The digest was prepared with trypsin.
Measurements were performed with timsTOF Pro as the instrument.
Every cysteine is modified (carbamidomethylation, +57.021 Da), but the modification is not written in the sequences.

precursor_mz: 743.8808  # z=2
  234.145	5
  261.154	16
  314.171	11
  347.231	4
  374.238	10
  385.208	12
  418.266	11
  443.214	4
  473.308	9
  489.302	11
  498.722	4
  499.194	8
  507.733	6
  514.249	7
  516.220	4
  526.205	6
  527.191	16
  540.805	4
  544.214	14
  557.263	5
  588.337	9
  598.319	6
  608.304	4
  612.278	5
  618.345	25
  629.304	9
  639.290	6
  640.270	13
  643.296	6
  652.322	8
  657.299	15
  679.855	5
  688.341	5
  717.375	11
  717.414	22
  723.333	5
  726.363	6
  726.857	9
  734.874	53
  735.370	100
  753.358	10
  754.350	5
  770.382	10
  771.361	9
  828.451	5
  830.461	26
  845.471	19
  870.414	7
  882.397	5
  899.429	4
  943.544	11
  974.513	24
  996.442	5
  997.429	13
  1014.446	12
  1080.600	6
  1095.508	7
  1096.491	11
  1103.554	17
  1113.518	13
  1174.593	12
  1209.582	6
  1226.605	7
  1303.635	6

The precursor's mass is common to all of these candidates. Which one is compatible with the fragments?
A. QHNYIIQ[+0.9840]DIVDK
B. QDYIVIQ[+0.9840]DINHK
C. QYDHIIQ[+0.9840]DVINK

The answer is C, QYDHIIQ[+0.9840]DVINK. How many b and y ions does each candidate match? 2 for A, 3 for B and 20 for C.

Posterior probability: 99%
Interpreted peaks:
261.154 → y2
374.238 → y3
473.308 → y4
498.722 → b8-18^2
507.733 → b8^2
516.220 → a4
526.205 → b4-18
527.191 → b4-17
540.805 → y9^2
544.214 → b4
557.263 → b9^2
588.337 → y5
598.319 → y10^2
629.304 → a5
639.290 → b5-18
640.270 → b5-17
657.299 → b5
679.855 → y11^2
717.375 → y6
734.874 → precursor-18^2
735.370 → precursor-17^2
753.358 → b6-17
770.382 → b6
830.461 → y7
882.397 → b7-17
899.429 → b7
943.544 → y8
996.442 → b8-18
997.429 → b8-17
1014.446 → b8
1080.600 → y9
1095.508 → b9-18
1096.491 → b9-17
1113.518 → b9
1209.582 → b10-17
1226.605 → b10